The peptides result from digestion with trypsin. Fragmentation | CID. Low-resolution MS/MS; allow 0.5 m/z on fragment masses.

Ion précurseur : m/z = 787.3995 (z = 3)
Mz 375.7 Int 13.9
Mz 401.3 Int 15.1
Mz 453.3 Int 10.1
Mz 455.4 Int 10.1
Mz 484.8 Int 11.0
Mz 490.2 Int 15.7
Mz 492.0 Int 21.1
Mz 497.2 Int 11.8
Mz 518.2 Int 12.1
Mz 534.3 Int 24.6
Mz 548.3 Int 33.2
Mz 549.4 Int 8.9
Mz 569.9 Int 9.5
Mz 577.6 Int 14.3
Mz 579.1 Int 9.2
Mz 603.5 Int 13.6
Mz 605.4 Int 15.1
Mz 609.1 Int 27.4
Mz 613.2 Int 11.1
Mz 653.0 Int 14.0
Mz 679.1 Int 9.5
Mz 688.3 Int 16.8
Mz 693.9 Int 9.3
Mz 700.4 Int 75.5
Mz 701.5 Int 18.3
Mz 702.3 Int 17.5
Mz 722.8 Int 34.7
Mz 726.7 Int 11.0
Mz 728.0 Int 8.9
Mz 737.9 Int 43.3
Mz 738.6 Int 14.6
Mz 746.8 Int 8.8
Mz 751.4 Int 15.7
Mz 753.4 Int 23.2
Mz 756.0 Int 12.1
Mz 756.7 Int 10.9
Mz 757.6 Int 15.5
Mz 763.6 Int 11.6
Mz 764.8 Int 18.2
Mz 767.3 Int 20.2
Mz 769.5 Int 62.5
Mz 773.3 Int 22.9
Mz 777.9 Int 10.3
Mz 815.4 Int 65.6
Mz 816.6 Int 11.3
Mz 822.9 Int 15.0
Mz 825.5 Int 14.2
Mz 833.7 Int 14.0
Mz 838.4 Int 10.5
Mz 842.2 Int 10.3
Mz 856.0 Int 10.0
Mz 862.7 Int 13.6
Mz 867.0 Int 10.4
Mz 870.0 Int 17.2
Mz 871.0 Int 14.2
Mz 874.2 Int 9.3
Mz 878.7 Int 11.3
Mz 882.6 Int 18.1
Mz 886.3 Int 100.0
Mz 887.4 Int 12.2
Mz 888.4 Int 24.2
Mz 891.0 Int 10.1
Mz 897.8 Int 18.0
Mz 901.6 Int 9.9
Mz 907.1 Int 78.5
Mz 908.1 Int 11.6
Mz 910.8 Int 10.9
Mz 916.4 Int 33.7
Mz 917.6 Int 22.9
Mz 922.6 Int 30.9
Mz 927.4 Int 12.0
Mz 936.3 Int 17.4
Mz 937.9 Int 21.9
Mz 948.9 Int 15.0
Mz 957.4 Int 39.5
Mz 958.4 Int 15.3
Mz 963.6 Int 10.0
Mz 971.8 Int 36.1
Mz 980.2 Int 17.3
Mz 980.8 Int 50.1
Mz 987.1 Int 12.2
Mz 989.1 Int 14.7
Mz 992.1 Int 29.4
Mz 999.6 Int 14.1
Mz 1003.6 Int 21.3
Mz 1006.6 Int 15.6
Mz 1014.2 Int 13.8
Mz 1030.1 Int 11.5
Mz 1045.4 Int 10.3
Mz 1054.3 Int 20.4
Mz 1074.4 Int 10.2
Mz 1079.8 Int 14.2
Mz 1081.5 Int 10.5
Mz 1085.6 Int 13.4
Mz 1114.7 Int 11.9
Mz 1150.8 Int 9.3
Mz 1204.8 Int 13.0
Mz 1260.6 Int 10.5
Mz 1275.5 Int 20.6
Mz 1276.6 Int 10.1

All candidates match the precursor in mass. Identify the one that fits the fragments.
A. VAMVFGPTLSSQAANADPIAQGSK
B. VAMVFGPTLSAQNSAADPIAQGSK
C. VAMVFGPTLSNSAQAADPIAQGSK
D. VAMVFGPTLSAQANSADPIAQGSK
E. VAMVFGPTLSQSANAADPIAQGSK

C
Matching b and y ions: 17 for A, 19 for B, 22 for C, 18 for D and 18 for E.

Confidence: high
Assignments: 490.2 is y5, 548.3 is b5, 549.4 is b5 13C, 700.4 is y7, 701.5 is y7 13C, 722.8 is y15++, 737.9 is b15++, 773.3 is b16++, 815.4 is y8, 886.3 is y9, 887.4 is y9 13C, 907.1 is y19++, 916.4 is b9, 917.6 is b9 13C, 957.4 is y10, 958.4 is y10 13C, 971.8 is b20++, 980.8 is y20++, 1030.1 is y21++, 1085.6 is y11, 1275.5 is b13, 1276.6 is b13 13C